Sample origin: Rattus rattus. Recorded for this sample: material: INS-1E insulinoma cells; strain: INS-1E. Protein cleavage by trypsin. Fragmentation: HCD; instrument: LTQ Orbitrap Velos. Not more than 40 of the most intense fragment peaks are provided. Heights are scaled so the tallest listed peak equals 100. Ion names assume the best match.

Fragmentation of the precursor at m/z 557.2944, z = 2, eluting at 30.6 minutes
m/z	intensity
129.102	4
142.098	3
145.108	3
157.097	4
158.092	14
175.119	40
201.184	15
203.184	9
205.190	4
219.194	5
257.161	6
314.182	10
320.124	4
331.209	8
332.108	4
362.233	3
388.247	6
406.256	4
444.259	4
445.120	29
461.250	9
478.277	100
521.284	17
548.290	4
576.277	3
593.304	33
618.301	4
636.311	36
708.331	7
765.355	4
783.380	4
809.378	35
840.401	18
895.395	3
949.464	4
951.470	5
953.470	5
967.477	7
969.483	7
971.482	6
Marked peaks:
175.119	y1 +R
331.209	y3 +GV
478.277	y4 +F
593.304	y5 +D
708.331	y6 +D
406.256	b1 +[iTRAQ8plex]-T
521.284	b2 +D
636.311	b3 +D
783.380	b4 +F
840.401	b5 +G
158.092	y1-17
257.161	y2-17
314.182	y3-17
461.250	y4-17
576.277	y5-17
618.301	b3-18
548.290	precursor-18^2+
129.102	int GV-28
157.097	int GV
320.124	int DFG
Leading candidate: [iTRAQ8plex]-TDDFGVR
Certainty: 0.99
Modified residues: an iTRAQ 8-plex tag on the N-terminus
Formula: C41[13C]7H76N13[15N]O16
Calculated mass: 1112.5769 Da
Share of listed intensity explained: 67%
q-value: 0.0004
Protein: Sarcosine dehydrogenase, mitochondrial (Sardh, Q64380)
Residues: 245-251